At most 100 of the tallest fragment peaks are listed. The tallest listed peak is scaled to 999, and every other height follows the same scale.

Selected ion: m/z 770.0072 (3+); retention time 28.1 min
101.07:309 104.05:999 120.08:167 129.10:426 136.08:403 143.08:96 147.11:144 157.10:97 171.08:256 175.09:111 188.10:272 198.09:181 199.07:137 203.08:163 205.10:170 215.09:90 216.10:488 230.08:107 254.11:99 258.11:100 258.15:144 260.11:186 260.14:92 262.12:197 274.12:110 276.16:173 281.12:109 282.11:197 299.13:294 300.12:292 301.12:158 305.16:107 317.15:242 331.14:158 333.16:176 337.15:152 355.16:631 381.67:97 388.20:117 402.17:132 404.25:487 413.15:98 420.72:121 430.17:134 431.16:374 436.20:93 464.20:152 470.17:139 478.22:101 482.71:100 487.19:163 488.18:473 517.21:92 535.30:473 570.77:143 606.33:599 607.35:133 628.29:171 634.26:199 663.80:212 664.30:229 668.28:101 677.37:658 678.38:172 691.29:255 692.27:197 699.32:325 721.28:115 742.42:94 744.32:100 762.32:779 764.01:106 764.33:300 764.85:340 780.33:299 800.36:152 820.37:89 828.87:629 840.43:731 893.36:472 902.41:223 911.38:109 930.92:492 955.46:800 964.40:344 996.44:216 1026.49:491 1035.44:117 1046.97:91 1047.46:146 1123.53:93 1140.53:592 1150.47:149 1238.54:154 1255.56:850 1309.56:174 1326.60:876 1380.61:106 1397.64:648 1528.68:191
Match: QSTMGFGAMAADNADYAAMKEK
Confidence: 0.99
Precursor error: +1.2 ppm
Organism: Akkermansia muciniphila
Assignments: 101.07 a1; 104.05 imm. M; 120.08 imm. F; 129.10 y1-H2O; 136.08 imm. Y; 143.08 internal-AA; 147.11 y1; 175.09 internal-AM-CO; 188.10 a2; 198.09 b2-H2O; 199.07 b2-NH3; 203.08 internal-AM; 205.10 internal-GF; 216.10 b2; 230.08 internal-DN; 258.11 internal-AAD; 258.15 y2-H2O; 260.11 internal-GAM; 260.14 internal-MK; 262.12 internal-GFG; 274.12 internal-AMA; 299.13 b3-H2O; 300.12 b3-NH3; 301.12 internal-ADN; 317.15 b3; 333.16 internal-GFGA; 404.25 y3; 420.72 y7²⁺; 430.17 b4-H2O; 431.16 b4-NH3; 488.18 b5-NH3; 535.30 y4; 570.77 y10²⁺; 606.33 y5; 628.29 y11²⁺; 634.26 b6-H2O; 663.80 y12²⁺; 664.30 y12²⁺ 13C; 677.37 y6; 691.29 b7-H2O; 692.27 b7-NH3; 699.32 y13²⁺; 762.32 b8-H2O; 764.01 precursor-H2O³⁺; 764.33 precursor-NH3³⁺; 764.85 y14²⁺; 780.33 b8; 800.36 y15²⁺; 820.37 y16-NH3²⁺; 828.87 y16²⁺; 840.43 y7; 893.36 b9-H2O; 902.41 y17²⁺; 911.38 b9; 930.92 y18²⁺; 955.46 y8; 964.40 b10-H2O; 996.44 y19²⁺; 1026.49 y9; 1035.44 b11-H2O; 1140.53 y10; 1150.47 b12-H2O; 1238.54 y11-NH3; 1255.56 y11; 1309.56 y12-NH3; 1326.60 y12; 1380.61 y13-NH3; 1397.64 y13; 1528.68 y14

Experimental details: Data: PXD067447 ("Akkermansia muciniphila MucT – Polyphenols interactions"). Organism of origin: Akkermansia muciniphila ATCC BAA-835. Proteins were proteolysed with trypsin. The instrument was Orbitrap Exploris 480, and the fragmentation method was HCD.